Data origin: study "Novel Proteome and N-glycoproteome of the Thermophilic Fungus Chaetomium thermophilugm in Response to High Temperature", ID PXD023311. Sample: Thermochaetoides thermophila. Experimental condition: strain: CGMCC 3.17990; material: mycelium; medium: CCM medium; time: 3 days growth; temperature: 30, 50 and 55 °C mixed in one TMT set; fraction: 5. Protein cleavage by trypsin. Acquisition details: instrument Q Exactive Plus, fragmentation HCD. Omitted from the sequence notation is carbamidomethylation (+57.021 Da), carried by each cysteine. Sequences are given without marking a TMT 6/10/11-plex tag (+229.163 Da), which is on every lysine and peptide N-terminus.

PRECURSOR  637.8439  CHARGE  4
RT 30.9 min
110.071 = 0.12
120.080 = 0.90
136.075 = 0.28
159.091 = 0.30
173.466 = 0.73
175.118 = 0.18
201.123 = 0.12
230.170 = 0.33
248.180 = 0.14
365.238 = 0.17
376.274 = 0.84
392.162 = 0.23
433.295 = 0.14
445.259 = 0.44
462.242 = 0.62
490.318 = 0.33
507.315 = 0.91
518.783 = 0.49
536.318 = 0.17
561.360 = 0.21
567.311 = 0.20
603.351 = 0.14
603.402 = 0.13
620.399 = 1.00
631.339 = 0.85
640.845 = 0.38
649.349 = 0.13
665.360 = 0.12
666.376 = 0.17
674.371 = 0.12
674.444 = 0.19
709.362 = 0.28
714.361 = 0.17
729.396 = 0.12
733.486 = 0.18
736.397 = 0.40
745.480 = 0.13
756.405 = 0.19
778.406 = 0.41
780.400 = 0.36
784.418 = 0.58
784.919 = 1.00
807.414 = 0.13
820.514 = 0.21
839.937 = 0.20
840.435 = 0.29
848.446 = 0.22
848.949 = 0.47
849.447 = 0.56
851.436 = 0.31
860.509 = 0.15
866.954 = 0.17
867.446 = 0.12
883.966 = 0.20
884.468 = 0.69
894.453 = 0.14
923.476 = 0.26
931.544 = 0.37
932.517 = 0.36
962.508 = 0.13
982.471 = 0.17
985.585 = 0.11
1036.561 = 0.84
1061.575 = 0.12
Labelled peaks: y1 (376.274), y2 (507.315), y3 (620.399), y4 (733.486), y5 (820.514), b4 (666.376), b6 (923.476), b6++ (462.242), b7 (1036.561), b7++ (518.783), b8++ (567.311), b9++ (640.845), b10++ (714.361), y6-H2O (931.544), internal PFM[Oxidation] (392.162), imm H (110.071), imm F (120.080), whole tag (230.170)
Sequences that fit:
- AHIDQELPFM[Oxidation]ATESILMK (prob. 99%)
Modified residues: oxidation on M10
Calculated monoisotopic mass: 2547.3483 Da
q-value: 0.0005
Protein's organism: Chaetomium thermophilum
Observed mass: 2547.346 Da